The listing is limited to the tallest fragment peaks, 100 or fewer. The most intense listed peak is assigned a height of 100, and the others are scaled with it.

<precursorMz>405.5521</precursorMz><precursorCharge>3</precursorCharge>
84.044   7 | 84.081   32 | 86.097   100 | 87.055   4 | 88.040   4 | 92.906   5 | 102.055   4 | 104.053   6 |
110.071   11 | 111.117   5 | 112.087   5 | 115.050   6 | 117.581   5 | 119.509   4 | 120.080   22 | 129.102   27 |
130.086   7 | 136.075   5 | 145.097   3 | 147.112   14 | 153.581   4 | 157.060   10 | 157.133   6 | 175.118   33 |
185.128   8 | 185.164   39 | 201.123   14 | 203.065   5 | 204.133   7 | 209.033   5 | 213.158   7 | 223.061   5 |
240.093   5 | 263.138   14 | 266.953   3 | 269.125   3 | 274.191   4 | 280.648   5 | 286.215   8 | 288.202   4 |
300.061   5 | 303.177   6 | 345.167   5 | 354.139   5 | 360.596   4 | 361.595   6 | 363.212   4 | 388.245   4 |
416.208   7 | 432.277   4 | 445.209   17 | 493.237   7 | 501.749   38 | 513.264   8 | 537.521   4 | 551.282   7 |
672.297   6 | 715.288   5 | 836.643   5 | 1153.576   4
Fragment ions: y_1 +R at 175.12; y_4²⁺ +NRD at 280.65; y_5²⁺ +E at 345.17; y_7²⁺ +AE at 445.21; y_8²⁺ +L at 501.75; y_9²⁺ +V at 551.28; b_2 +LV at 213.16; y_5-NH3 at 672.30; y_8-NH3²⁺ at 493.24; a_2 at 185.16; int(LA-CO) at 157.13; int(LA) at 185.13; E-H2O immonium at 84.04; L/I immonium at 86.10; N immonium at 87.06; D immonium at 88.04; E immonium at 102.06; R-NH3 immonium at 112.09
Peptide call: LVLAEENRDR (99%)
Mods: none
Mass error: -5.8 ppm
Intensity explained: 49%
Bonds covered: 6 of 9
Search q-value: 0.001
Source protein: Putative Outer membrane protein TolC (NITMOv2_2412, A0A0K2GDZ7)
Location: 170-179
Organism: Nitrospira moscoviensis
Precursor neutral mass: 1213.634 Da
Order not shown by the fragments: A4-E5, N7-D9

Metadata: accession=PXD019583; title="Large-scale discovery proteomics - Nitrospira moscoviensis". Source species: Nitrospira moscoviensis. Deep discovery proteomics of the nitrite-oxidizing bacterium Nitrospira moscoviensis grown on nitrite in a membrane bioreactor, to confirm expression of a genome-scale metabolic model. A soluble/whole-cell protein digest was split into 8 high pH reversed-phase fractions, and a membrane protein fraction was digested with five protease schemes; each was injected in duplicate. Digestion protease: trypsin. The mass spectrometer was Q Exactive.